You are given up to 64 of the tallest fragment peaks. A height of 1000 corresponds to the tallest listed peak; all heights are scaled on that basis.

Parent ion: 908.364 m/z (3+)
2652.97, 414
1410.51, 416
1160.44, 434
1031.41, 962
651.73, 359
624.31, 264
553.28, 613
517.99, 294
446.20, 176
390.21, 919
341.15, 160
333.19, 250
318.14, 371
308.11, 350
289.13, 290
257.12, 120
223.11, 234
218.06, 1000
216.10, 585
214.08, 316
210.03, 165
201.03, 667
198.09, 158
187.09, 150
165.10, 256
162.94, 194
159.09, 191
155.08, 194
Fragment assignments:
333.19: y2 +WK
390.21: y3 +G
553.28: y4 +Y
624.31: y5 +A
1031.41: y8 +C[Carbamidomethyl]SC[Carbamidomethyl]
1160.44: y9 +E
218.06: b2 +GC[Carbamidomethyl]
155.08: internal-PG
198.09: internal-SQ-H2O
216.10: internal-SQ
289.13: internal-C[Carbamidomethyl]K
308.11: internal-FC[Carbamidomethyl]
318.14: internal-PGY
446.20: internal-PGYQ
159.09: W immonium
Peptide candidates: {"GC[Carbamidomethyl]SQFC[Carbamidomethyl]KPGYQSYEC[Carbamidomethyl]SC[Carbamidomethyl]AYGWK": "highly likely, 90%"}
Mods: carbamidomethylation on C2, carbamidomethylation on C6, carbamidomethylation on C15 and carbamidomethylation on C17; Monoisotopic mass: 2722.0709 Da; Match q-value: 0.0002; Order not shown by the fragments: G1-C2, S3-Y13, C15-C17, W21-K22

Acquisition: Tissue lysis, acetone precipitation, reduction and alkylation, trypsin digestion, ZipTip C18 cleanup; nano-LC on a 50 cm PepMap C18 column with a Q Exactive, data-dependent top-10 HCD, label-free quantification. Conditions of this sample: organism: Carassius carassius. Protease used: trypsin. Mass spectrometer used: Q Exactive.